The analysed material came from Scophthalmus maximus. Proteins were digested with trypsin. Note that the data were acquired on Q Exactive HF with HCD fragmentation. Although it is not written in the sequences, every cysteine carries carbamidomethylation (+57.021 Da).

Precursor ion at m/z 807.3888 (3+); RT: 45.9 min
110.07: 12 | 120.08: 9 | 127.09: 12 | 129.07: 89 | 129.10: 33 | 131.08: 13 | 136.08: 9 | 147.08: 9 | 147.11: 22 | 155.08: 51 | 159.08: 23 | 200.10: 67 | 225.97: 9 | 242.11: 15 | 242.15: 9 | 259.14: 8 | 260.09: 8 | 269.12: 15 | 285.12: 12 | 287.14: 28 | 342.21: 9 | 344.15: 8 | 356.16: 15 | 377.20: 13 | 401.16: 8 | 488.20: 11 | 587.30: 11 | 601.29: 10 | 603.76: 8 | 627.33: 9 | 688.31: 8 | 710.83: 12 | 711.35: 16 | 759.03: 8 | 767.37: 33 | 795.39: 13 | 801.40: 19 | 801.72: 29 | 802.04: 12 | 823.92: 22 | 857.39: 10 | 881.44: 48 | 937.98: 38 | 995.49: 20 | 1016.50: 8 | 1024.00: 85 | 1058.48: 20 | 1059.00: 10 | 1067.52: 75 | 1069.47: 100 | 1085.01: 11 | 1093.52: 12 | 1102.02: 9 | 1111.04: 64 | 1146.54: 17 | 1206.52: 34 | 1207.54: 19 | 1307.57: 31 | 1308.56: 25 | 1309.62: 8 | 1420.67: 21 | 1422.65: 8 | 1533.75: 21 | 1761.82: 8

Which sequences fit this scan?
GAASSGDIDILLTHPDYTSETEK
Certainty: 99%

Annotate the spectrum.
imm. H	110.07
b2	129.07
y1-18	129.10
int. AS-28	131.08
imm. Y	136.08
y1	147.11
int. AS	159.08
b3	200.10
a4	259.14
int. SGD	260.09
b4-18	269.12
b4	287.14
int. DID	344.15
b5-18	356.16
y3	377.20
int. GDID	401.16
y10^2	603.76
y12^2	710.83
y13^2	767.37
precursor-18^3	801.40
precursor-17^3	801.72
y14^2	823.92
y7	857.39
y15^2	881.44
y16^2	937.98
y17^2	995.49
y18^2	1024.00
y19-17^2	1059.00
y19^2	1067.52
y9	1069.47
y20-18^2	1102.02
y20^2	1111.04
y21^2	1146.54
y10	1206.52
y11	1307.57
y12	1420.67
y13	1533.75

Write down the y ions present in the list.
y1, y3, y7, y9, y10, y11, y12, y13, y14, y15, y16, y17, y18, y19, y20 and y21.

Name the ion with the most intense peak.
m/z 1069.47 is due to y9, that is, the last 9 residues (PDYTSETEK), charge 1+.